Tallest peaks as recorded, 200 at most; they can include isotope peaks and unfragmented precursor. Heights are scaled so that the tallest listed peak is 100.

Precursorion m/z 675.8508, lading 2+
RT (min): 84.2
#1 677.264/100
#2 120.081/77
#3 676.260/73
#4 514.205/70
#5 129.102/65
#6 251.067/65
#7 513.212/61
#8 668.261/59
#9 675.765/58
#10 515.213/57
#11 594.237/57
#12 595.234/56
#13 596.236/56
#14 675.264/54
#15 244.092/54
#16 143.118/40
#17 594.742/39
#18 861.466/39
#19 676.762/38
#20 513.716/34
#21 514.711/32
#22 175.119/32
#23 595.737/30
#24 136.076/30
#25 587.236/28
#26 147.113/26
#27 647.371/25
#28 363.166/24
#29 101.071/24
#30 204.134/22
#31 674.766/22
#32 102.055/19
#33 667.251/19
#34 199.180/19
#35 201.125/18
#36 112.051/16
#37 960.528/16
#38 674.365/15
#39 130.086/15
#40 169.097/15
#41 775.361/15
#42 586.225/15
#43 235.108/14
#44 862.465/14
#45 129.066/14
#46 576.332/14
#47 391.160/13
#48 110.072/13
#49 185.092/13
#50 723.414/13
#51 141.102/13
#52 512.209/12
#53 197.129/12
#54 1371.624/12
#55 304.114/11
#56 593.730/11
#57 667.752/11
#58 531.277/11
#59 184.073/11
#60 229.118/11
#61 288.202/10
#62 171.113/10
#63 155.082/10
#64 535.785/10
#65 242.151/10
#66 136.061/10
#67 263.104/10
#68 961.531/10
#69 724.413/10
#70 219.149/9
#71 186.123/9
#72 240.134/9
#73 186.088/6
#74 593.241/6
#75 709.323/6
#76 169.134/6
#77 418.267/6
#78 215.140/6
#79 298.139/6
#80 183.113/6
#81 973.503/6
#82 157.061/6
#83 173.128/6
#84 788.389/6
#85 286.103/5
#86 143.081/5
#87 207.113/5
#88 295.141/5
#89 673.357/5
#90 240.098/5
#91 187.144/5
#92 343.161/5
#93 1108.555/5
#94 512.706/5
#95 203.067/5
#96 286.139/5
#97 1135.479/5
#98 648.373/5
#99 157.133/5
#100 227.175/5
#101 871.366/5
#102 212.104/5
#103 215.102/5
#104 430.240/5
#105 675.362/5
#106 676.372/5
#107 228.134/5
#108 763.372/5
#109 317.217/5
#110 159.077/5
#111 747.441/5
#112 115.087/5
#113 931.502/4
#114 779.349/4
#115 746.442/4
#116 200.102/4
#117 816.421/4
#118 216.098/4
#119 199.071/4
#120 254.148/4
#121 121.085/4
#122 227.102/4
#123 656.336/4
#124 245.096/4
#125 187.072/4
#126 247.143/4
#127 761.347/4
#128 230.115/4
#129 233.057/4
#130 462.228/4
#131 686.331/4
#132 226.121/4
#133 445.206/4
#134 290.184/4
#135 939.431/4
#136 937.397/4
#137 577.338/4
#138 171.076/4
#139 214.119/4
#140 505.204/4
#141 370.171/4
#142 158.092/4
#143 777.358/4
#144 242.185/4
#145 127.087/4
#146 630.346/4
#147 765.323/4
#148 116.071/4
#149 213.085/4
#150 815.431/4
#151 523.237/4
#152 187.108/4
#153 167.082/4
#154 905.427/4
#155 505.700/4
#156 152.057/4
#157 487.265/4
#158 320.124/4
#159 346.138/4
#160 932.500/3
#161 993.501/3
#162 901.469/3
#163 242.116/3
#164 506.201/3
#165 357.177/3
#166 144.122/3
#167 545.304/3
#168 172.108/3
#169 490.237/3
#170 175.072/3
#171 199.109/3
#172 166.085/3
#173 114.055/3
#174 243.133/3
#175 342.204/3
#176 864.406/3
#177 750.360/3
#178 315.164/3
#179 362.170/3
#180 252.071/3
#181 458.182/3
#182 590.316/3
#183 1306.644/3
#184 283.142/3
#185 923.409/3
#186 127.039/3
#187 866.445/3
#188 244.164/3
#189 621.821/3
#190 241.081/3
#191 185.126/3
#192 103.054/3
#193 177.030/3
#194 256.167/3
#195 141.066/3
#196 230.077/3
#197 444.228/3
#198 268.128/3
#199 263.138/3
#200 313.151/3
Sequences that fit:
  AGDFVDVAGTTIGK, 0.99
Mass error: +3.2 ppm
Intensity explained: 24%
Bond coverage: 11 of 13
Protein match: Large ribosomal subunit protein uL3c (D9Q98_004184, A0A9D4YYE1)
Organism: Chlorella vulgaris
Neutral mass: 1349.687 Da
Fragment matches:
101.07: a2
120.08: imm F
121.09: imm F iso1
129.07: b2
129.10: y1-H2O
130.09: y1-NH3
147.11: y1
186.12: y2-H2O
187.11: y2-NH3
204.13: y2
212.10: internal-AGT-H2O
216.10: a3
228.13: internal-VAG
230.12: internal-AGT
244.09: b3
245.10: b3 iso1
286.14: internal-DVA
317.22: y3
320.12: internal-GDF
343.16: internal-DVAG
362.17: internal-DFV
363.17: a4
391.16: b4
418.27: y4
490.24: b5
545.30: y11-H2O(2+)
576.33: y6
577.34: y6 iso1
587.24: b6-H2O
630.35: y7-NH3
647.37: y7
648.37: y7 iso1
746.44: y8
775.36: b8
861.47: y9
862.47: y9 iso1
960.53: y10
961.53: y10 iso1

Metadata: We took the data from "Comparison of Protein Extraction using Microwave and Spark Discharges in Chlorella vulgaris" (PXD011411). Sample from Chlorella vulgaris. Sample details: material: whole cells; treatment: spark discharge; extract: pellet; time: directly processed. The proteins had been digested by trypsin. Fragmentation was carried out by HCD, with Q Exactive as the instrument.